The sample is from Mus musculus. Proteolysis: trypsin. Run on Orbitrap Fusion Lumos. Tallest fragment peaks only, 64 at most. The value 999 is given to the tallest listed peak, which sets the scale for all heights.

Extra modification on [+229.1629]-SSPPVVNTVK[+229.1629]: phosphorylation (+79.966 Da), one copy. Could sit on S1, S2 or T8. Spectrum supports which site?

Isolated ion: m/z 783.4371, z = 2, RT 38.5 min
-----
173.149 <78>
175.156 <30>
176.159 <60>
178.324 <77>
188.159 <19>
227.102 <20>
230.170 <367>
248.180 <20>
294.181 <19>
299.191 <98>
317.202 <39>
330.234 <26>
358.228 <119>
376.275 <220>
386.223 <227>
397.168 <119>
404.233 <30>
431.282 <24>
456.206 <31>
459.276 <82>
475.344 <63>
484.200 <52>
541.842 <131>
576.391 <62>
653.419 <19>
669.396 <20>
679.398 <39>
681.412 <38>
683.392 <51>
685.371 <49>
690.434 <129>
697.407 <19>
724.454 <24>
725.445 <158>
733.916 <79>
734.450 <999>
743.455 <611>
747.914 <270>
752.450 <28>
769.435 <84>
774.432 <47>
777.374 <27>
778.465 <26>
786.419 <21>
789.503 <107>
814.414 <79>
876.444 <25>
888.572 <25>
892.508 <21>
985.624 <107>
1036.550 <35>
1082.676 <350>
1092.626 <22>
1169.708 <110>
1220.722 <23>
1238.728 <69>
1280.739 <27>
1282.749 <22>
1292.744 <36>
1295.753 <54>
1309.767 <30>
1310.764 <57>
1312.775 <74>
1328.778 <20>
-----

Answer: S1 ([+229.1629]-S[+79.9663]SPPVVNTVK[+229.1629]). Take b1 at 397.168 and y9 at 1169.708: this evidence fits S1 and not S2. The ions y8++ at 541.842, y4 at 690.434 and y8 at 1082.676 fit S1 and not T8.

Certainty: 95%
Also possible: [+229.1629]-SS[+79.9663]PPVVNTVK[+229.1629], probability 5%
Matched peaks (best match):
230.170,intact tag
294.181,int. PPV
376.275,y1
386.223,b2-H3PO4
397.168,b1
456.206,a2
475.344,y2
484.200,b2
541.842,y8++
576.391,y3
679.398,b5-H3PO4
690.434,y4
734.450,prec-H3PO4++
774.432,prec-H2O++
777.374,b5
778.465,b6-H3PO4
789.503,y5
876.444,b6
888.572,y6
892.508,b7-H3PO4
985.624,y7
1082.676,y8
1092.626,b9-H3PO4
1169.708,y9